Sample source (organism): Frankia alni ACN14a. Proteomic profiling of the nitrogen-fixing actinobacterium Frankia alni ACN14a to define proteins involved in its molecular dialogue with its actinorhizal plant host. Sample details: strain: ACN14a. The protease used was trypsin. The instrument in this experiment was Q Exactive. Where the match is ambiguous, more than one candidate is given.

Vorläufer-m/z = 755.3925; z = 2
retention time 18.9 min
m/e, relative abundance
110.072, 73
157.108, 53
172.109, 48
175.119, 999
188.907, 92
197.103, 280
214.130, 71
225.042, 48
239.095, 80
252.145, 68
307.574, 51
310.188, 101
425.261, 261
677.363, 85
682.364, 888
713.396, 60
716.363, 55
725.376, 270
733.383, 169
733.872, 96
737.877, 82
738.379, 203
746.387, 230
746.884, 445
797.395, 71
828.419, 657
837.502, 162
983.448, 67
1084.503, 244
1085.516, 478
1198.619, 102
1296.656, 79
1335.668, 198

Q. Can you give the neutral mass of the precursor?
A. 1508.770 Da, which is the difference m/z − 1.00728 multiplied by 2.

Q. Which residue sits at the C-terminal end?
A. Arginine [R].

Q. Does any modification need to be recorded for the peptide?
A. No, none to report.

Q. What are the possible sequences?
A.
* GRLVTGEDGAELHR (confidence 99%)

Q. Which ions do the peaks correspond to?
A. [(175.119, "y1"), (682.364, "y6"), (828.419, "b8"), (1085.516, "b11"), (746.884, "p-NH3++"), (197.103, "b2-NH3"), (425.261, "y3"), (1084.503, "y10"), (746.387, "p-H2O++"), (1335.668, "b13"), (1198.619, "b12"), (310.188, "b3-NH3"), (1296.656, "y12"), (110.072, "immonium H"), (797.395, "y7"), (214.130, "b2"), (983.448, "y9"), (713.396, "b7"), (157.108, "y1-H2O")]

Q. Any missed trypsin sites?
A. After R2; 1 in total.